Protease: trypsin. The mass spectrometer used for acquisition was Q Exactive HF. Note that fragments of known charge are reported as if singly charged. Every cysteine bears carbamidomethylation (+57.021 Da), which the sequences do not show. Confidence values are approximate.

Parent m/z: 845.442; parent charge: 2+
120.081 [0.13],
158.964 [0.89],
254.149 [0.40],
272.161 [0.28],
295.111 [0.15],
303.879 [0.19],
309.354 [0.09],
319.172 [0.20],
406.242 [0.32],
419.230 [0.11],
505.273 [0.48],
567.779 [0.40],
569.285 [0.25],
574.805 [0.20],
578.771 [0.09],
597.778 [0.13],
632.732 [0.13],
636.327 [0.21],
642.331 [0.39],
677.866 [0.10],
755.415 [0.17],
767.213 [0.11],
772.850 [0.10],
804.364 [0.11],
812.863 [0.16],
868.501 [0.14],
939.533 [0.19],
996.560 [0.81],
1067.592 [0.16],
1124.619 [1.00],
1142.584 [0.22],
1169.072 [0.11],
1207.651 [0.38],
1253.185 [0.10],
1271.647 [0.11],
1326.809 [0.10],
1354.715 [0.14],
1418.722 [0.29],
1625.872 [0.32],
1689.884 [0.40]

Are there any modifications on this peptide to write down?
Yes, specifically oxidation on M5.

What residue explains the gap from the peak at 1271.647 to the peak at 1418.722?
The match is phenylalanine (F): gap 147.075, residue mass 147.068.

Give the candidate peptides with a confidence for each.
ASLFM[Oxidation]GAGALLHSVGSR (confidence 99%)

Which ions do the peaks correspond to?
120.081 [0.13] imm(F),
158.964 [0.89] unknown,
254.149 [0.40] b3-H2O,
272.161 [0.28] b3,
295.111 [0.15] internal-FM[Oxidation],
303.879 [0.19] unknown,
309.354 [0.09] unknown,
319.172 [0.20] y3,
406.242 [0.32] unknown,
419.230 [0.11] b4,
505.273 [0.48] y5,
567.779 [0.40] unknown,
569.285 [0.25] unknown,
574.805 [0.20] unknown,
578.771 [0.09] unknown,
597.778 [0.13] unknown,
632.732 [0.13] unknown,
636.327 [0.21] y13++,
642.331 [0.39] y6,
677.866 [0.10] unknown,
755.415 [0.17] y7,
767.213 [0.11] unknown,
772.850 [0.10] unknown,
804.364 [0.11] b9-H2O,
812.863 [0.16] unknown,
868.501 [0.14] y8,
939.533 [0.19] y9,
996.560 [0.81] y10,
1067.592 [0.16] y11,
1124.619 [1.00] y12,
1142.584 [0.22] unknown,
1169.072 [0.11] unknown,
1207.651 [0.38] y13-CH4SO,
1253.185 [0.10] unknown,
1271.647 [0.11] y13,
1326.809 [0.10] unknown,
1354.715 [0.14] y14-CH4SO,
1418.722 [0.29] y14,
1625.872 [0.32] unknown,
1689.884 [0.40] precursor

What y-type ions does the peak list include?
y3, y5, y6, y7, y8, y9, y10, y11, y12, y13 and y14.

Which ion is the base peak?
At m/z 1124.619: y12, corresponding to the last 12 residues (GAGALLHSVGSR), charge 1+.